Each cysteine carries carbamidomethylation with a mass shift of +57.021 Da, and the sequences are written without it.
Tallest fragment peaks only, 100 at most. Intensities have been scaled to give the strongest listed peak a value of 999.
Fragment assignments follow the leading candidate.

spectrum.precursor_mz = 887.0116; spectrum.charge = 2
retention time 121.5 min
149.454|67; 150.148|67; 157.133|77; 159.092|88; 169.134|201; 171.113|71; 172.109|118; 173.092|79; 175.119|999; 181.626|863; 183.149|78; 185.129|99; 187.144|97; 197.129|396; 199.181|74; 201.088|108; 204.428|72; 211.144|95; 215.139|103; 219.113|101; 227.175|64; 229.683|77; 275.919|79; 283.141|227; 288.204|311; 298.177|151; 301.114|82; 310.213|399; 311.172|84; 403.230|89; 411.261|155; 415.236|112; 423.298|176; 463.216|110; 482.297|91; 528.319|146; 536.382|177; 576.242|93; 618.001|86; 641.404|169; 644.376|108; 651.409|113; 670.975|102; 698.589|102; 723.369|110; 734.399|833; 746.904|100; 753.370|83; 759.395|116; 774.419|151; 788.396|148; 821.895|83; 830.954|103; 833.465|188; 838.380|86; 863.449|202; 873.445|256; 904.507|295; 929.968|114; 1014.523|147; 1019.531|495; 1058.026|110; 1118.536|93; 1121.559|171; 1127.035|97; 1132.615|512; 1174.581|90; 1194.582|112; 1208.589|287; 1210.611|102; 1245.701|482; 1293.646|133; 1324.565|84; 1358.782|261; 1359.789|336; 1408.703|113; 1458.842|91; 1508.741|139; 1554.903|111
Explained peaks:
mz,ion
175.119,y1
288.204,y2
734.399,y5
833.465,y6
904.507,y7
1019.531,y8
1132.615,y9
1245.701,y10
1358.782,y11
1554.903,y13
219.113,b2
415.236,b4
528.319,b5
641.404,b6
310.213,internal PVL
423.298,internal PVLL
536.382,internal PVLLL
651.409,internal PVLLLD
159.092,Imm-W
1359.789,y11 iso1
Top hit: AFPVLLLDAVPWYLR
Confidence in the match: 0.99
Mods: none
Monoisotopic mass: 1772.0025 Da
Backbone bonds with an ion: 10 of 14
Neutral mass: 1772.009 Da
Order taken from the database: A1-F2, P3-V4, P11-Y13

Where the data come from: Sample organism: Cricetulus griseus. Recorded for this sample: strain: CHO-K1GS (non-antibody producing); material: cell pellet; medium: CD FortiCHO with 4 mM L-glutamine; treatment: cycloheximide before harvest; dose: 100 µg/ml for 5 min; time: 96 h (exponential phase). Enzymatic digestion was performed using trypsin. Run on Orbitrap Eclipse, fragmented with HCD.